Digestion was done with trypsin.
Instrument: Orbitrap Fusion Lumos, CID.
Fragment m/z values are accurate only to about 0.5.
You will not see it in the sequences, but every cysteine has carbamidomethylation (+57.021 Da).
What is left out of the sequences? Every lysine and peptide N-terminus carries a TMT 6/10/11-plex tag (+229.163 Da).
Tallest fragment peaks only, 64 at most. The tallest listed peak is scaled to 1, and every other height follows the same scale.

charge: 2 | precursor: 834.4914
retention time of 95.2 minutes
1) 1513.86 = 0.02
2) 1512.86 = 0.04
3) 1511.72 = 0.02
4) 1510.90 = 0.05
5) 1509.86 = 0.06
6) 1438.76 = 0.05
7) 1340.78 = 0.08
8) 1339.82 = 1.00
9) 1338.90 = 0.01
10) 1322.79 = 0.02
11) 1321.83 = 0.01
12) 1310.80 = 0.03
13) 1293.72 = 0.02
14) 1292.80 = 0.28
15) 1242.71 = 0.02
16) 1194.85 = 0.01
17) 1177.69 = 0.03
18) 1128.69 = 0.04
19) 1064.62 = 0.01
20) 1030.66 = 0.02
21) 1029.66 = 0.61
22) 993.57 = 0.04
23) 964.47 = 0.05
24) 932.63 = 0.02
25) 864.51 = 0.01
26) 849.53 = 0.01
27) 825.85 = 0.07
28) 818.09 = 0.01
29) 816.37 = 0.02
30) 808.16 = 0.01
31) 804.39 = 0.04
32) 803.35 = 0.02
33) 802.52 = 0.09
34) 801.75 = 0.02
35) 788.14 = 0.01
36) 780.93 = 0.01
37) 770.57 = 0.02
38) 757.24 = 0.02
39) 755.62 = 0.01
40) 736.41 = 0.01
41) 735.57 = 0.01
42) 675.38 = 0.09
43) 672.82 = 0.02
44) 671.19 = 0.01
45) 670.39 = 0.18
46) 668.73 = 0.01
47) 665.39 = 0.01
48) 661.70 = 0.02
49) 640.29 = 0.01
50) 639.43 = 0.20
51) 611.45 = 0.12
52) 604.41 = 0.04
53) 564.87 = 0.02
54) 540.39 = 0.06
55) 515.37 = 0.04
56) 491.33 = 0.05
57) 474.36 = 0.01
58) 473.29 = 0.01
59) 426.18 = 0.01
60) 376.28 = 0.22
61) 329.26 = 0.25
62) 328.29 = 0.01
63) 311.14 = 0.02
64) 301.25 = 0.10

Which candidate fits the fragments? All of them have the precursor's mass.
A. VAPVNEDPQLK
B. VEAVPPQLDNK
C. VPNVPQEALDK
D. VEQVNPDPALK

Result: C, VPNVPQEALDK. The number of matched b and y ions is 5 for A, 5 for B, 23 for C and 5 for D.

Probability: 99%
Labelled peaks: 301.25 [a1], 329.26 [b1], 376.28 [y1], 491.33 [y2], 515.37 [y7 2+], 540.39 [b3], 564.87 [y8 2+], 604.41 [y3], 611.45 [a4], 639.43 [b4], 640.29 [b4 iso1], 670.39 [y10 2+], 675.38 [y4], 804.39 [y5], 864.51 [b6], 993.57 [b7], 1029.66 [y7], 1030.66 [y7 iso1], 1064.62 [b8], 1128.69 [y8], 1177.69 [b9], 1292.80 [b10], 1293.72 [b10 iso1], 1322.79 [y10-NH3], 1339.82 [y10], 1340.78 [y10 iso1]